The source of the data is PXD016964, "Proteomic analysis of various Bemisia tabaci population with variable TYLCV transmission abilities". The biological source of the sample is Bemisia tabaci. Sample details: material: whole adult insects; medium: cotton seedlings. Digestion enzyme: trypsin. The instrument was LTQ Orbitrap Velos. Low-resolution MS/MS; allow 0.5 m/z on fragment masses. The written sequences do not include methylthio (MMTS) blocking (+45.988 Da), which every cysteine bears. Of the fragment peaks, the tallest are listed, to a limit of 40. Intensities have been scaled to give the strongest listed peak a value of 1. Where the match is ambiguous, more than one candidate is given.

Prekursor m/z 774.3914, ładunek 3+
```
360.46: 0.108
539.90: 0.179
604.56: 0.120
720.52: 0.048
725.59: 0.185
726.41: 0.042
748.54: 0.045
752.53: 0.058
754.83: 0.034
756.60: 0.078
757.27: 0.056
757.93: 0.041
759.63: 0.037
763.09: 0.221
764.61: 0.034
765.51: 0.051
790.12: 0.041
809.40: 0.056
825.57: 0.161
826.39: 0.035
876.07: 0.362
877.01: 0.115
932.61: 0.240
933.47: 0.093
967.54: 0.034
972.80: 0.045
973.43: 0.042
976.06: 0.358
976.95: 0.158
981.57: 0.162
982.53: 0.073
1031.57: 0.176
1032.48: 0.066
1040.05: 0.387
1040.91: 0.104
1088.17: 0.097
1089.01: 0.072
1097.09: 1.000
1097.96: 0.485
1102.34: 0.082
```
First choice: KNQSLTAELEEIRGNYDNAR 0.99
Formula: C96H157N31O36
Calculated mass: 2320.1408 Da
Matched intensity: 59%
Bond coverage: 13 of 19
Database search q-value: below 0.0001
Protein match: Paramyosin (BEMITA_LOCUS10627, A0A9P0AHT2)
Observed mass: 2320.152 Da
Order not shown by the fragments: L9-E10, I12-R13, N15-D17, N18-R20
Assignments:
```
360.46: 0.108 n/a
539.90: 0.179 y9++
604.56: 0.120 y10++
720.52: 0.048 n/a
725.59: 0.185 y12++
726.41: 0.042 n/a
748.54: 0.045 n/a
752.53: 0.058 y6
754.83: 0.034 n/a
756.60: 0.078 n/a
757.27: 0.056 n/a
757.93: 0.041 n/a
759.63: 0.037 n/a
763.09: 0.221 n/a
764.61: 0.034 n/a
765.51: 0.051 n/a
790.12: 0.041 y13++
809.40: 0.056 y7
825.57: 0.161 y14++
826.39: 0.035 n/a
876.07: 0.362 y15++
877.01: 0.115 n/a
932.61: 0.240 y16++
933.47: 0.093 n/a
967.54: 0.034 n/a
972.80: 0.045 n/a
973.43: 0.042 n/a
976.06: 0.358 y17++
976.95: 0.158 n/a
981.57: 0.162 b17++
982.53: 0.073 n/a
1031.57: 0.176 n/a
1032.48: 0.066 n/a
1040.05: 0.387 y18++
1040.91: 0.104 n/a
1088.17: 0.097 y19-H2O++
1089.01: 0.072 n/a
1097.09: 1.000 y19++
1097.96: 0.485 n/a
1102.34: 0.082 n/a
```